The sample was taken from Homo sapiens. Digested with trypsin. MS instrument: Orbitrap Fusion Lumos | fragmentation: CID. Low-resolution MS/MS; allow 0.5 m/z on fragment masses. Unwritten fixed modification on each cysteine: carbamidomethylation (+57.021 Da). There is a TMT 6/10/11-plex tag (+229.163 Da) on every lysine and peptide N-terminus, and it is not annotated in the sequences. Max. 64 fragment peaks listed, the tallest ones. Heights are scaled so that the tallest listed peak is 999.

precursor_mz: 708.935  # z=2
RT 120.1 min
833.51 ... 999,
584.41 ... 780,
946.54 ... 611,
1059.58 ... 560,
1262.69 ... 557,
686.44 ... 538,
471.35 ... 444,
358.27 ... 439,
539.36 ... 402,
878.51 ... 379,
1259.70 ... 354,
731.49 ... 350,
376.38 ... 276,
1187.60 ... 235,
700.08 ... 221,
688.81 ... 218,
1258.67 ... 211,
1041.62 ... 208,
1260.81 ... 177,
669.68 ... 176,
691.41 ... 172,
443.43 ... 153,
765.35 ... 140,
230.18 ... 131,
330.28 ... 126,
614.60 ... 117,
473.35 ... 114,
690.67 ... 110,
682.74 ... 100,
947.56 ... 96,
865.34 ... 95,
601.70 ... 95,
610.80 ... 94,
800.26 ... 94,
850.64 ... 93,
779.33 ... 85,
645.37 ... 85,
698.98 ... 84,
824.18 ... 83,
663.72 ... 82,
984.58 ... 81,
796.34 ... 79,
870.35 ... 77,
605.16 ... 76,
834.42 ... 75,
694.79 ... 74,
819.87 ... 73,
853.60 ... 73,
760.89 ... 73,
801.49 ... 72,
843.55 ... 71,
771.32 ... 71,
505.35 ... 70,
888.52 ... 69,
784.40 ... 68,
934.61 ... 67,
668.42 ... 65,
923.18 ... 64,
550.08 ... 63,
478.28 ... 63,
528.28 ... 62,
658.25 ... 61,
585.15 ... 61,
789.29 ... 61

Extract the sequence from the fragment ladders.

With a charge of 2+, the precursor at m/z 708.935 amounts to 1415.855 Da as a neutral molecule.

y ladder from the C-terminus, baseline water + proton = 19.018:
y1 376.38: +357.36 = K(+229.16)
y2 539.36: +162.98 = Y
y3 686.44: +147.08 = F
y4 833.51: +147.07 = F
y5 946.54: +113.03 = L/I
y6 1059.58: +113.04 = L/I
Intact peptide (MH+) less the final y ion: 357.28 = Q with the terminal +229.16

The b series is read from the N-terminus and starts from a proton (1.007):
b1 358.27: +357.26 = Q with the terminal +229.16
b2 471.35: +113.08 = L/I
b3 584.41: +113.06 = L/I
b4 731.49: +147.08 = F
b5 878.51: +147.02 = F
b6 1041.62: +163.11 = Y
Beyond the last b ion, up to the whole peptide (MH+, less water): 357.23 = K(+229.16)

Spectrum assigned to QLLFFYK (calc. 1415.858 Da). Telling L from I takes more than these masses.

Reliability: very high
Fragment assignments: 330.28 -> a1 | 358.27 -> b1 | 376.38 -> y1 | 443.43 -> a2 | 471.35 -> b2 | 539.36 -> y2 | 584.41 -> b3 | 668.42 -> y3-18 | 686.44 -> y3 | 700.08 -> p-18^2+ | 731.49 -> b4 | 833.51 -> y4 | 834.42 -> y4 13C | 878.51 -> b5 | 946.54 -> y5 | 947.56 -> y5 13C | 1041.62 -> b6 | 1059.58 -> y6